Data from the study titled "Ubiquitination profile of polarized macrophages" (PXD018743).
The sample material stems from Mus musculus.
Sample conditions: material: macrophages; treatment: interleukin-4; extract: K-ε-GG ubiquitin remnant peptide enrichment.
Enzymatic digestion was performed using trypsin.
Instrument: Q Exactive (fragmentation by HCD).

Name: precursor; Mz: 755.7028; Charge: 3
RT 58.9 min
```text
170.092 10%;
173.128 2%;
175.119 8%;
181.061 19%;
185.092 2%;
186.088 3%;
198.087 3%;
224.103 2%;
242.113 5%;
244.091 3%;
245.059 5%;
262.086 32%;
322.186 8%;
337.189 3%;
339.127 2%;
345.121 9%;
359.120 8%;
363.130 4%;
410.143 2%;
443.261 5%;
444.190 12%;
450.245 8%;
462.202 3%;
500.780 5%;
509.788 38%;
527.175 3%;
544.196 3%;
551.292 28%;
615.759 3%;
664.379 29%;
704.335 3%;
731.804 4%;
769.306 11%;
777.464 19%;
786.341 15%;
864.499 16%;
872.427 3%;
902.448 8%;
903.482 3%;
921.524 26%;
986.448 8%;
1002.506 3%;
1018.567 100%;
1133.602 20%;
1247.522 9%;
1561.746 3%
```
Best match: NM[+15.9949]TVK[+114.0429]GQNEDPGSLLTQFR
Match confidence: 99%
Also possible: none
Molecular formula: C94H153N29O34S; Calculated monoisotopic mass: 2264.0855 Da; Precursor mass error: +0.5 ppm; Intensity explained: 84%; Backbone bonds with an ion: 14 of 18; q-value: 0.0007; From protein: Amino acid transporter heavy chain SLC3A2 (Slc3a2, P10852); Residues: 399-417; Precursor neutral mass: 2264.087 Da; Peptide ends: one end was not made by the enzyme; Stretches of unproven order: N1-M2, G6-E9
Explained peaks:
175.119,y1
186.088,int(GQ)
198.087,b2-CH4SO
224.103,int(PGS-H2O)
242.113,int(PGS)
244.091,int(NE)
245.059,b2-NH3
262.086,b2
322.186,y2
345.121,b3-H2O
359.120,int(NED)
363.130,b3
443.261,int(TVK[+114.0429])
444.190,b4-H2O
450.245,y3
462.202,b4
500.780,y9-H2O++
509.788,y9++
551.292,y4
615.759,b10-NH3++
664.379,y5
704.335,b5
777.464,y6
864.499,y7
902.448,y15++
921.524,y8
986.448,b8-NH3
1002.506,y17++
1018.567,y9
1133.602,y10
1247.522,b10
1561.746,y14